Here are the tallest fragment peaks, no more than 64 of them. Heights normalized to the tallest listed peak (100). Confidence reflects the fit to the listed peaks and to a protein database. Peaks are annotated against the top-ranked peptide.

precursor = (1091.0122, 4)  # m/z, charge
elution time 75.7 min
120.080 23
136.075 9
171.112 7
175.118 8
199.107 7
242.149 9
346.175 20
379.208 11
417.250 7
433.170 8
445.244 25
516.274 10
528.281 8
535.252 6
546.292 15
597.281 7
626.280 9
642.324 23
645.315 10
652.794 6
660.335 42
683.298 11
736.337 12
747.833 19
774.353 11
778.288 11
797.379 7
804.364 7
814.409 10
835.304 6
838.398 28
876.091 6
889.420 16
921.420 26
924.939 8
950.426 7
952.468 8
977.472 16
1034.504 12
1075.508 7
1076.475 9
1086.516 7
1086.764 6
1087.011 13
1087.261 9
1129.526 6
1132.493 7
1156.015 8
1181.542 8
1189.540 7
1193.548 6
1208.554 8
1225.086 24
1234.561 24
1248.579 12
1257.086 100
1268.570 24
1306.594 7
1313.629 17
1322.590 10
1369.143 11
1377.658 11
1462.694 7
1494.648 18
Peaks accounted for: 175.118: y1 | 379.208: y3 | 516.274: y4 | 645.315: y5 | 774.353: y6 | 921.420: y7 | 1034.504: y8 | 1181.542: y9 | 797.379: y13^2 | 889.420: y15^2 | 1129.526: y19^2 | 1208.554: y21^2 | 1257.086: y22^2 | 838.398: y22^3 | 1313.629: y23^2 | 876.091: y23^3 | 1377.658: y24^2 | 1234.561: y33^3 | 199.107: b2 | 346.175: b3 | 445.244: b4 | 546.292: b5 | 660.335: b6 | 814.409: b8 | 977.472: b9 | 1193.548: b11 | 1322.590: b12 | 1494.648: b14 | 1462.694: b28^2 | 1225.086: y22-64^2 | 1248.579: y22-17^2 | 1369.143: y24-17^2 | 528.281: b5-18 | 642.324: b6-18 | 171.112: a2 | 417.250: a4 | 1086.516: prec-18^4 | 1086.764: prec-17^4 | 242.149: int. IQ | 433.170: int. PGYD | 120.080: immonium F | 136.075: immonium Y | 1087.011: prec-17^4 13C | 1087.261: prec-17^4 13C2
Sequences that fit:
  TPFVTNPGYDTEN(deam)GIQLPGTSHQQPSVGQQM(ox)IFEEHGFR (0.80)
  PTFVTNPGYDTEN(deam)GIQLPGTSHQQPSVGQQM(ox)IFEEHGFR (0.10)
Precursor neutral mass: 4360.020 Da

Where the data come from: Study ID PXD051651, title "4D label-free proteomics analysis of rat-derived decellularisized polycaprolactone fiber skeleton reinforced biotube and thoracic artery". This sample is of Rattus norvegicus origin. Experimental condition: material: decellularized polycaprolactone fiber reinforced biotube. Protein digestion was performed with trypsin. The instrument was Orbitrap Fusion, and the fragmentation method was HCD.